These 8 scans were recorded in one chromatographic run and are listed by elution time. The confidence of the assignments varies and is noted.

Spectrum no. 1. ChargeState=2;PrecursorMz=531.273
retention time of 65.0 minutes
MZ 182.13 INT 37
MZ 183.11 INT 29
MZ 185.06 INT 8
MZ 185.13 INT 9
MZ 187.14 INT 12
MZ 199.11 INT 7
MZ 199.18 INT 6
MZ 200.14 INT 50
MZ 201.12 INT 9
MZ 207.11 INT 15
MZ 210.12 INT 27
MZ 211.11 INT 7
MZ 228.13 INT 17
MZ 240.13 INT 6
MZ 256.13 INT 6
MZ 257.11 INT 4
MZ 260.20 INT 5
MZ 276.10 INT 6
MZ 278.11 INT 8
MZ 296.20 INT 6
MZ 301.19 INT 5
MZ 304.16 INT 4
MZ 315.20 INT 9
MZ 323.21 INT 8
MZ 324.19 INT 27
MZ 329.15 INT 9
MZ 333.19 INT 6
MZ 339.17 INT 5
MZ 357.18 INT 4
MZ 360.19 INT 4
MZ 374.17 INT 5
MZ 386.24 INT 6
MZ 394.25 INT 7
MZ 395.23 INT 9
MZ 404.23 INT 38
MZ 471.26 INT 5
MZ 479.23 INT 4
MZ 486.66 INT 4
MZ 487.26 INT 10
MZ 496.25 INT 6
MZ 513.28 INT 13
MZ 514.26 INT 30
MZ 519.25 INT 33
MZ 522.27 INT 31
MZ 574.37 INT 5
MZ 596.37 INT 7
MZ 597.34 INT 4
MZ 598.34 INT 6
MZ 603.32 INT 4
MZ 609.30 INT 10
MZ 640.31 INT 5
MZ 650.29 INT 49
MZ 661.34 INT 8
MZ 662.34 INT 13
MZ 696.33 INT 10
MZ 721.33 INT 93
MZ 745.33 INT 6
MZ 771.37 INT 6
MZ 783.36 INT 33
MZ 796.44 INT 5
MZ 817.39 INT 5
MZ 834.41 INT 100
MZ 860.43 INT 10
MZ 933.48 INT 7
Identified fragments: 333.19 y3; 404.23 y4; 519.25 y5; 650.29 y6; 721.33 y7; 834.41 y8; 933.48 y9; 228.13 b2; 817.39 y8-NH3; 210.12 b2-H2O; 211.11 b2-NH3; 323.21 b3-H2O; 324.19 b3-NH3; 394.25 b4-H2O; 395.23 b4-NH3; 640.31 b6-H2O; 200.14 a2; 522.27 prec-H2O++; 185.13 int. IA
Matches: {"QVIAMDASAR": "99%"}
Calculated mass: 1060.5335 Da
Intensity explained: 56%
Source protein: Exopolyphosphatase, putative (CT1713, Q8KBS0)
Order not fixed by the main ion series: S8-R10

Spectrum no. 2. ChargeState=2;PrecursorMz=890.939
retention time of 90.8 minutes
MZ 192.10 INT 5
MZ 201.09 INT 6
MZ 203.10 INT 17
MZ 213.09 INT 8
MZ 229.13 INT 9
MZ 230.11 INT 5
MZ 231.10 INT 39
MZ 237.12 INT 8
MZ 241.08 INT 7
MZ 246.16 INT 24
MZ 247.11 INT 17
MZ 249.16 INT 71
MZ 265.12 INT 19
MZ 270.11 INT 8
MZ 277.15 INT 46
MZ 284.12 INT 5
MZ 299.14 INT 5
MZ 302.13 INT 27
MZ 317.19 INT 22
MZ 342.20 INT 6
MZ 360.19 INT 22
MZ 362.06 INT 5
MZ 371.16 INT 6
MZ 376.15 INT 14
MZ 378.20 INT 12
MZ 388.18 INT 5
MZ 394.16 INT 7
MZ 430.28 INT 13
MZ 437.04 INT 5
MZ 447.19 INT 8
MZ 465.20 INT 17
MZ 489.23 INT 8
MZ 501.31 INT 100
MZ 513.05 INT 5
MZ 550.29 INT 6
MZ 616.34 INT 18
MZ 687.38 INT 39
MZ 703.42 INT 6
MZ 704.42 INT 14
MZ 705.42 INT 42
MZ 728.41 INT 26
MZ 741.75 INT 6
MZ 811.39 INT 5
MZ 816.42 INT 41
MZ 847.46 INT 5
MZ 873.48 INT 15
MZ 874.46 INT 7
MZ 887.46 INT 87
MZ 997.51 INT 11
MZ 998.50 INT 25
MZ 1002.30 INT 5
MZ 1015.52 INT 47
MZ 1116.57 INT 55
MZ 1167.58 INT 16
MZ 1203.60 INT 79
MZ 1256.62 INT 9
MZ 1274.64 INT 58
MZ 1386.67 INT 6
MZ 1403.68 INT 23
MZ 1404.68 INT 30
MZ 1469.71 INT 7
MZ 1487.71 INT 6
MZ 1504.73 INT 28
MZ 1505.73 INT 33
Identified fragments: 246.16 y2; 317.19 y3; 430.28 y4; 501.31 y5; 616.34 y6; 687.38 y7; 816.42 y8; 887.46 y9; 1015.52 y10; 1116.57 y11; 1203.60 y12; 1274.64 y13; 1403.68 y14; 1504.73 y15; 277.15 b2; 378.20 b3; 229.13 y2-NH3; 997.51 y10-H2O; 998.50 y10-NH3; 1256.62 y13-H2O; 1487.71 y15-NH3; 360.19 b3-H2O; 489.23 b4-H2O; 249.16 a2; 201.09 int. EA; 203.10 int. TE-CO; 213.09 int. TE-H2O; 230.11 int. TQ; 231.10 int. TE; 237.12 int. YT-CO; 247.11 int. YT-H2O; 265.12 int. YT; 284.12 int. TEA-H2O; 302.13 int. TEA; 376.15 int. YTE-H2O; 388.18 int. ASTQ; 394.16 int. YTE; 465.20 int. YTEA; 1404.68 y14 13C; 1505.73 y15 13C
Matches: {"IYTEASTQAEADALAAR": "99%"}
Calculated mass: 1779.8639 Da
Intensity explained: 83%
Source protein: Phosphoglucomutase/phosphomannomutase family protein (CT0260, Q8KFR2)
Order not fixed by the main ion series: I1-Y2, A16-R17

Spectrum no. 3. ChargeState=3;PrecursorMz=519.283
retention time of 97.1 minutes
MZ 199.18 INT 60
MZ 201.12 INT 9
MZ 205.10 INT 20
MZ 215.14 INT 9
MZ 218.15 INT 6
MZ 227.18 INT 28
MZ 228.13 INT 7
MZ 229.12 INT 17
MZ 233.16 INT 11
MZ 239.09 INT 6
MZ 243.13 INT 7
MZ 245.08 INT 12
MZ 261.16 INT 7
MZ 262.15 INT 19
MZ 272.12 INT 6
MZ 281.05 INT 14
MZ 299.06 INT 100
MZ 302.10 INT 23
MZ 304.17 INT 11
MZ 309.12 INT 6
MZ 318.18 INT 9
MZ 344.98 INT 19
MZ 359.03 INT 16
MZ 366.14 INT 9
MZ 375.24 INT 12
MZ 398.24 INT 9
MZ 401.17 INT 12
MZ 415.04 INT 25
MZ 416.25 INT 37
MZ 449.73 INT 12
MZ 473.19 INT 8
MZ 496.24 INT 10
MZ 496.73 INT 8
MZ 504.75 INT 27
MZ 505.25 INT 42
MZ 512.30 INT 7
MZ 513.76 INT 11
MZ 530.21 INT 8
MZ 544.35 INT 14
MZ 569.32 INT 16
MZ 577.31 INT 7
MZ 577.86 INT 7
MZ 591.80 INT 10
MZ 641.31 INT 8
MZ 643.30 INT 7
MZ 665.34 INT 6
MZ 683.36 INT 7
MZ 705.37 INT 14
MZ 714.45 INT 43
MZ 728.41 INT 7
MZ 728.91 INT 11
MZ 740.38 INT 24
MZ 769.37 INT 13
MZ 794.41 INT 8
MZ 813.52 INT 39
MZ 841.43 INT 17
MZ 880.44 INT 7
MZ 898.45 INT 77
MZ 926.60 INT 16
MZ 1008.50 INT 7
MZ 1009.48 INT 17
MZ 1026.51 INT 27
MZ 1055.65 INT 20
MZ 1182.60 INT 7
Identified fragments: 262.15 y2; 375.24 y3; 512.30 y4; 569.32 y5; 683.36 y6; 740.38 y7; 841.43 y8; 898.45 y9; 449.73 y9++; 1026.51 y10; 513.76 y10++; 1182.60 y12; 591.80 y12++; 665.34 y13++; 227.18 b2; 880.44 y9-H2O; 1008.50 y10-H2O; 1009.48 y10-NH3; 504.75 y10-H2O++; 505.25 y10-NH3++; 199.18 a2; 201.12 int. IS; 205.10 int. FG; 228.13 int. VQ; 233.16 int. LF-CO; 261.16 int. LF; 304.17 int. FGV; 318.18 int. LFG
Matches: {"ILFGVQGTGNGHISR": "99%"}
Calculated mass: 1554.8267 Da
Intensity explained: 47%
Source protein: Glycosyltransferase (CT0344, Q8KFI2)
Order not fixed by the main ion series: G4-V5, S14-R15

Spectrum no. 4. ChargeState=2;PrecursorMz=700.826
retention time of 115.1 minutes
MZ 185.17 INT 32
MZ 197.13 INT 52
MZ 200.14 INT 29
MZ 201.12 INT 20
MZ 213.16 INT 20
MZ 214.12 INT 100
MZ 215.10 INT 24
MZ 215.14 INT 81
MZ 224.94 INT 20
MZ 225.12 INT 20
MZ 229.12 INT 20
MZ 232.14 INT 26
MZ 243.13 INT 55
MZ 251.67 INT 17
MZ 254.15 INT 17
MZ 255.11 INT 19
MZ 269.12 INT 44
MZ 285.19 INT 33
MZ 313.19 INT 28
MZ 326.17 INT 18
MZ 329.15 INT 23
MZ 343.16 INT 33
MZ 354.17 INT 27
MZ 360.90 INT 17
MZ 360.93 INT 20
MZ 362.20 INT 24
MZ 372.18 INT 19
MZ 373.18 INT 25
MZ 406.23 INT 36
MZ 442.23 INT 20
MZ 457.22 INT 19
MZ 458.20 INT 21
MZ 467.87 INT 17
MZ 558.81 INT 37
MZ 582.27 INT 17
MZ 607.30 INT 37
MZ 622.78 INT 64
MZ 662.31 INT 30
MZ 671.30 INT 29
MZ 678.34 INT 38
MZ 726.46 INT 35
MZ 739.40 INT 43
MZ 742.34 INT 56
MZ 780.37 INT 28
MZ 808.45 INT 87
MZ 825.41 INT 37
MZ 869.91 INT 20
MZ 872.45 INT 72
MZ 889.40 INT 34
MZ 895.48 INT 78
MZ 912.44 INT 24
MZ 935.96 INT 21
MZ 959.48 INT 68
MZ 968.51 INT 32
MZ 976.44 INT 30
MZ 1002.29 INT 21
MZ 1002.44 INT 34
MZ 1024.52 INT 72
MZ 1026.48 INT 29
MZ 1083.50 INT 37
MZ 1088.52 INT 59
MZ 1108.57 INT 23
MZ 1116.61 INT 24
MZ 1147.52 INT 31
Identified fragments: 671.30 y5; 742.34 y6; 889.40 y7; 976.44 y8; 1147.52 y10; 622.78 y11++; 254.15 b3; 607.30 y5-CH4SO; 678.34 y6-CH4SO; 825.41 y7-CH4SO; 912.44 y8-CH4SO; 1026.48 y9-CH4SO; 1083.50 y10-CH4SO
Matches: {"GVPGNSFAFAM(ox)MR": "50%", "GVPGNSFAFAMM(ox)R": "35%"}
The doubt is over which residue is modified.
Source protein: Endonuclease MutS2 (mutS2, Q8KFJ2)
Another precursor seems to contribute: AAAVESPLGWM(ox)PR, 2+, precursor 700.85. Ions: 214.12 b3; 313.19 b4; 442.23 b5; 662.31 y5; 739.40 b8; 872.45 y7; 959.48 y8; 1088.52 y9

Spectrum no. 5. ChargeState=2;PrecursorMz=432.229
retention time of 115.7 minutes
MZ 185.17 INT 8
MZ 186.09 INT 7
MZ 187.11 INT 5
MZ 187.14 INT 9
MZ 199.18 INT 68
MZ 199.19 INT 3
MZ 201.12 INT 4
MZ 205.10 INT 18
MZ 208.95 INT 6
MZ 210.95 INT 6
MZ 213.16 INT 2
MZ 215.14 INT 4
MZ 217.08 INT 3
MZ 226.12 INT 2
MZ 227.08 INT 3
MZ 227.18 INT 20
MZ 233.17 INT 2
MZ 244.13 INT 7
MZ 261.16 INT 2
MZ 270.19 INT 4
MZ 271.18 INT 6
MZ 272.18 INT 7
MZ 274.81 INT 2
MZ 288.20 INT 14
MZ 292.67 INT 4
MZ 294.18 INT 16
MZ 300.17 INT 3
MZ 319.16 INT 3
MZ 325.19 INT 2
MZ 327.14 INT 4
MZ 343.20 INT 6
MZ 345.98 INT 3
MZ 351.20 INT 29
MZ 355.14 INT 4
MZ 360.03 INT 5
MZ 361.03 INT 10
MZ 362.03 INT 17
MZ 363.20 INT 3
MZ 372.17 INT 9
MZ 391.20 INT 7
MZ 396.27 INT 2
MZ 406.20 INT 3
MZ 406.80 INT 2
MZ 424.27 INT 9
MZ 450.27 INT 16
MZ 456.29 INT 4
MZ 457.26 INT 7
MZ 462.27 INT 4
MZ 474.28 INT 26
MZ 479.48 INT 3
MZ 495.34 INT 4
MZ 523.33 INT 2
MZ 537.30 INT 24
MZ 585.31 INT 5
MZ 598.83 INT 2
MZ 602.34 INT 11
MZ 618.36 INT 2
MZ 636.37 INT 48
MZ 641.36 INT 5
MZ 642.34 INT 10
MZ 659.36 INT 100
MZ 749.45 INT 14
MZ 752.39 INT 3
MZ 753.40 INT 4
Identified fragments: 288.20 y2; 474.28 y3; 602.34 y4; 659.36 y5; 205.10 b2; 270.19 y2-H2O; 271.18 y2-NH3; 457.26 y3-NH3; 585.31 y4-NH3; 642.34 y5-NH3; 372.17 b4-H2O
Matches: {"GFGQWLR": "99%"}
Calculated mass: 862.4450 Da
Intensity explained: 32%
Source protein: Na+/H+ antiporter, putative (CT1144, Q8KDB0)
Order not fixed by the main ion series: G1-F2, L6-R7
Another precursor seems to contribute: LLVSVGFK, 2+, precursor 431.77. Ions: 227.18 b2; 294.18 y2; 351.20 y3; 450.27 y4; 537.30 y5; 636.37 y6; 749.45 y7

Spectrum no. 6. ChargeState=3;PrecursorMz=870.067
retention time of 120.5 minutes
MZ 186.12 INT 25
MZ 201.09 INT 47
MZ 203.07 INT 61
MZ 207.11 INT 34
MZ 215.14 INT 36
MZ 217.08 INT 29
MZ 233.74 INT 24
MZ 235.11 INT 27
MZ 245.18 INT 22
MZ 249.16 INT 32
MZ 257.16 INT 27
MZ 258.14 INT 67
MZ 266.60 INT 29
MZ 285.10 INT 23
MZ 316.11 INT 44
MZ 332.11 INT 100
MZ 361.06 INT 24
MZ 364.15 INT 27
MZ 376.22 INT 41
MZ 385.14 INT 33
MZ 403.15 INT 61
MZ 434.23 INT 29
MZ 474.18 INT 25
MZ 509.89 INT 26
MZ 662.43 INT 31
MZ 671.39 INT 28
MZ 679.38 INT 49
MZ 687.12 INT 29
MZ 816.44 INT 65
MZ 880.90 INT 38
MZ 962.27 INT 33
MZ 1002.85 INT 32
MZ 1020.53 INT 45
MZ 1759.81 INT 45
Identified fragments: 376.22 y3; 679.38 y6; 816.44 y7; 1020.53 y9; 1759.81 y16; 258.14 b3; 257.16 y2-H2O; 316.11 int. DEA; 332.11 int. SDE; 364.15 int. EAY; 403.15 int. SDEA
Matches: {"AVSDEAYITTDDGSYGFHGFVTQK": "90%"}
Calculated mass: 2607.1765 Da
Intensity explained: 44%
Source protein: Hydrogenase, putative (CT0474, Q8KF58)
Order not fixed by the main ion series: A1-S3, D4-I8, T9-Y15, G16-F17, G19-V21, T22-K24

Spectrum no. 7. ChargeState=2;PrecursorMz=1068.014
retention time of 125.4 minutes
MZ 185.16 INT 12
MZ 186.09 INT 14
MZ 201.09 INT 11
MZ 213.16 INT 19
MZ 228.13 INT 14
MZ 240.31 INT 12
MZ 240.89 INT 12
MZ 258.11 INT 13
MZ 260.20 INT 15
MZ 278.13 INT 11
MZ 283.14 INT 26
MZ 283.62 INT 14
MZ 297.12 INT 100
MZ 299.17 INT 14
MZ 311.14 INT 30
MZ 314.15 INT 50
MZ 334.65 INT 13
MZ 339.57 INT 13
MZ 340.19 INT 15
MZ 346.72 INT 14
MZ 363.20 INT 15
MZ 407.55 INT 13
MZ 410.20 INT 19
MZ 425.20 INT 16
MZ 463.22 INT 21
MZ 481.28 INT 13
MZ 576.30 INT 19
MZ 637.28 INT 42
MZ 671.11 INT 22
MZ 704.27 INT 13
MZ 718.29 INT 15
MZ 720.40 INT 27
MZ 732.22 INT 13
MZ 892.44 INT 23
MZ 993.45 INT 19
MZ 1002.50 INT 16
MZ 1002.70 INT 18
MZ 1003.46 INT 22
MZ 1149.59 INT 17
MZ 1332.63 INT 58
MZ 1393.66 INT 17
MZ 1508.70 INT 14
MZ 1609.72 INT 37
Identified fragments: 260.20 y2; 720.40 y6; 892.44 y8; 1149.59 y11; 1393.66 y13; 1508.70 y14; 1609.72 y15; 186.09 b2; 314.15 b3; 297.12 b3-NH3; 410.20 b4-NH3; 228.13 int. GIG; 299.17 int. GQL
Matches: {"QGQLVTDDESGIGDMTVELK": "90%"}
Calculated mass: 2134.0100 Da
Intensity explained: 40%
Source protein: Transporter (CT0395, Q8KFD2)
Order not fixed by the main ion series: Q1-G2, L4-V5, D8-E9, S10-I12, G13-D14, M15-E18, L19-K20
Another precursor seems to contribute: VLYAEQVPEIVQEPDYDK, 2+, precursor 1068.03. Ions: 213.16 b2; 425.20 y3; 576.30 b5; 637.28 y5; 993.45 y8; 1332.63 y11

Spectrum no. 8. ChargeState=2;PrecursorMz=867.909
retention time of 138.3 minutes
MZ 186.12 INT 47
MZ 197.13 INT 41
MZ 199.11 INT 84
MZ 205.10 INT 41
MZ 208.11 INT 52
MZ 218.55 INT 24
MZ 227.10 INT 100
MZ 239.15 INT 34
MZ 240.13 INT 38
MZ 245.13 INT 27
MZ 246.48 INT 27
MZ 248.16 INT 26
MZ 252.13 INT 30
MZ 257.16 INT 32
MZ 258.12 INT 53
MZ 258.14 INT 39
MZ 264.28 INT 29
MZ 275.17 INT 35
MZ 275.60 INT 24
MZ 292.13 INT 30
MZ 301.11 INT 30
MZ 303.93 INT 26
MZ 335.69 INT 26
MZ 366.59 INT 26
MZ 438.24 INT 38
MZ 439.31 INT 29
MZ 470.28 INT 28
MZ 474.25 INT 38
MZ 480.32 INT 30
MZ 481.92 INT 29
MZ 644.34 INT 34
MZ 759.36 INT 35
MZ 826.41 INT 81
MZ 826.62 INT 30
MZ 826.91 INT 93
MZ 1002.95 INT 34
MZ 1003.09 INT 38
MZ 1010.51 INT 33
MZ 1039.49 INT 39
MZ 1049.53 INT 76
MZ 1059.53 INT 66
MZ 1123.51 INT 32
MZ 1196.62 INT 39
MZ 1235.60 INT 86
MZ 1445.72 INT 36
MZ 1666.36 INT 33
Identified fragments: 275.17 y2; 438.24 y3; 1039.49 y7; 1235.60 y9; 257.16 y2-H2O; 258.14 y2-NH3
Matches: {"WSPEPVYQYFYQK": "90%"}
Calculated mass: 1733.8090 Da
Intensity explained: 14%
Source protein: DUF2723 domain-containing protein (CT2009, Q8KAY9)
Order not fixed by the main ion series: W1-E4, P5-V6, Y7-F10, Q12-K13

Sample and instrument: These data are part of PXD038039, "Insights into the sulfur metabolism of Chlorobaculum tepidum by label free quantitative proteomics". The biological material was derived from Chlorobaculum tepidum TLS. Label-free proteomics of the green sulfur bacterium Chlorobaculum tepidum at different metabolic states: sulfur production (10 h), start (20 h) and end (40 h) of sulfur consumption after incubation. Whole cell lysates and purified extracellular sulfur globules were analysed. The sample: material: whole cell lysate; time: 40 hours post incubation. The protein sample was treated with trypsin for digestion. Method used for fragmentation: HCD.